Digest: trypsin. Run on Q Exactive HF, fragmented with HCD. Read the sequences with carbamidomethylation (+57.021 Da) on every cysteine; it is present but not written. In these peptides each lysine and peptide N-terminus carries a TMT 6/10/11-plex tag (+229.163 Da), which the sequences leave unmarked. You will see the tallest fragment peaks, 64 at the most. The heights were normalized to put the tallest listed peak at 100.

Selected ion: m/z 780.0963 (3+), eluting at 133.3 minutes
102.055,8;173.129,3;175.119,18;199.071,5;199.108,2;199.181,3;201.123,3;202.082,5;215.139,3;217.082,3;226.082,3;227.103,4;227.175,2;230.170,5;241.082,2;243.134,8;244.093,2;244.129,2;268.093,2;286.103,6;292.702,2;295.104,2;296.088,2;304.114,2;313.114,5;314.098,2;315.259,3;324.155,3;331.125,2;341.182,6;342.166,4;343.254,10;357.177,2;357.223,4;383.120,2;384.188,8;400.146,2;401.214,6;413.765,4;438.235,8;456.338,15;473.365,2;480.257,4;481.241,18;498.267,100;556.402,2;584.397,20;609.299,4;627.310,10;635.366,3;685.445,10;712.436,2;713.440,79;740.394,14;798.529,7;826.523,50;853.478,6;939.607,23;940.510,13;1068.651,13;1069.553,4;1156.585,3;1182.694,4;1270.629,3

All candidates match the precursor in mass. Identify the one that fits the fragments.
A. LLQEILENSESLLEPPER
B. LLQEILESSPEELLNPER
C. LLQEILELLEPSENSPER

A
Matched b and y ion counts: 18 for A, 10 for B and 10 for C.

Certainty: 0.99
Annotated peaks:
498.267: y4
713.440: b4
826.523: b5
939.607: b6
584.397: b3
175.119: y1
481.241: y4-NH3
456.338: b2
740.394: y6
1068.651: b7
940.510: y8
343.254: b1
627.310: y5
685.445: a4
384.188: y3-NH3
243.134: int EI
102.055: E immonium
798.529: a5
401.214: y3
853.478: y7
286.103: int SES-H2O
202.082: int NS
313.114: int ENS-H2O
230.170: intact tag
199.071: int SE-H2O
227.103: int EP
1069.553: y9
480.257: y4-H2O
1182.694: b8
609.299: y5-H2O
215.139: int EI-CO
226.082: int EN-H2O
217.082: int SE
1156.585: y10
315.259: a1
1270.629: y11
199.181: int IL-CO
201.123: int SL
324.155: int EPP
173.129: int SL-CO
199.108: int EP-CO
244.093: int EN
331.125: int ENS
556.402: a3
357.177: int LEN
304.114: int SES
227.175: int IL